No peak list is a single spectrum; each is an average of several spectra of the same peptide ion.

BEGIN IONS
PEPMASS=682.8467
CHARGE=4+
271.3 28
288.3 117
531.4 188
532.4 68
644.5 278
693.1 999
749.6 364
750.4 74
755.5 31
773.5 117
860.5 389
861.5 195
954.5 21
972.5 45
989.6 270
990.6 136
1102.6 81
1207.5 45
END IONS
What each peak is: 288.3 y2 +LR, 531.4 y4 +NE, 644.5 y5 +L, 773.5 y6 +E, 860.5 y7 +S, 989.6 y8 +E, 1102.6 y9 +I, 693.1 b14^2, 749.6 b15^2 +L, 972.5 y8-NH3, 532.4 y4 iso1, 861.5 y7 iso1, 990.6 y8 iso1
Proposed sequence: RAASNSGAGRPFPDLEIESELNELR
Conf.: 90%
Formula: C115H186N36O41
Calculated mass: 2727.3576 Da
Residues the ladder does not order: R1-D14, N22-E23, L24-R25

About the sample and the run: Species sampled: Zea mays. Frag. method: HCD. Expect fragment mass errors of up to 0.5 m/z.